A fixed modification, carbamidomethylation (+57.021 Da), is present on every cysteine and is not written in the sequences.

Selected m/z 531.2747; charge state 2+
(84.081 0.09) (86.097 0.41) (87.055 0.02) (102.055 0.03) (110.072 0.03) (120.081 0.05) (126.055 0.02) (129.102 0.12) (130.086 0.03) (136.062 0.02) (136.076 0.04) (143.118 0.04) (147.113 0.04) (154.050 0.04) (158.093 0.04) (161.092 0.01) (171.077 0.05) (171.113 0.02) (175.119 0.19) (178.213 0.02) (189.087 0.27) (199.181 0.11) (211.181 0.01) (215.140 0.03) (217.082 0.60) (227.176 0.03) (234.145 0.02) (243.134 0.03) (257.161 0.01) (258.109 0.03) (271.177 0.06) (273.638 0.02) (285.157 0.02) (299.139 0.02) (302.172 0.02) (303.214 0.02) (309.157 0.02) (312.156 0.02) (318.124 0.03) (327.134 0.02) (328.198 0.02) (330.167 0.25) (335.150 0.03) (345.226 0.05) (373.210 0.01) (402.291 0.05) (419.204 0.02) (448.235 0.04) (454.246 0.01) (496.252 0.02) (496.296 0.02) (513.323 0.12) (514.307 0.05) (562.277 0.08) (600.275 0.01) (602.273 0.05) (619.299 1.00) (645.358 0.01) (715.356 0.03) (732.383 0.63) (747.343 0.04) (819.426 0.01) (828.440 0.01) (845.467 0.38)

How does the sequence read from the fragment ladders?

Neutral precursor mass: 1060.535 Da, from m/z 531.2747 at charge 2+.

y ladder from the C-terminus, baseline water + proton = 19.018:
y1 175.119: +156.101 = R
y2 335.150: +160.031 = C(+57.02)
y3 448.235: +113.085 = L/I
y4 562.277: +114.042 = N
y5 619.299: +57.022 = G
y6 732.383: +113.084 = L/I
y7 845.467: +113.084 = L/I
MH+ exceeds the last y ion by 216.08, corresponding to perhaps D + T, or E + S (order unknown)

The b ions, taken from the N-terminus, build up from a proton (1.007):
b2 217.082: +216.075 = perhaps D + T, or E + S (order unknown)
b3 330.167: +113.085 = L/I

Putting the steps together: [216.075]LLGNLCR. This is not a full sequence. L = Leu or Ile.

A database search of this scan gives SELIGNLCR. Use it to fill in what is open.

SE weighs 216.075, for the gap of 216.075.
The whole peptide comes to 1060.534 Da, against 1060.535 measured.

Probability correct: 0.99
Annotated peaks: {"y5": 619.30, "y6": 732.38, "b2": 217.08, "immonium L/I": 86.10, "y7": 845.47, "a2": 189.09, "b3": 330.17, "y1": 175.12, "int. LI-CO": 199.18, "y4": 562.28, "y5-NH3": 602.27, "y1-NH3": 158.09, "y3": 448.24, "int. IG-CO": 143.12, "int. EL-CO": 215.14, "y2-NH3": 318.12, "int. EL": 243.13, "y2": 335.15, "int. LI": 227.18, "immonium E": 102.06, "y6-NH3": 715.36, "int. IG": 171.11, "b3-H2O": 312.16, "int. IGN": 285.16, "a3": 302.17, "immonium N": 87.06, "y7-NH3": 828.44}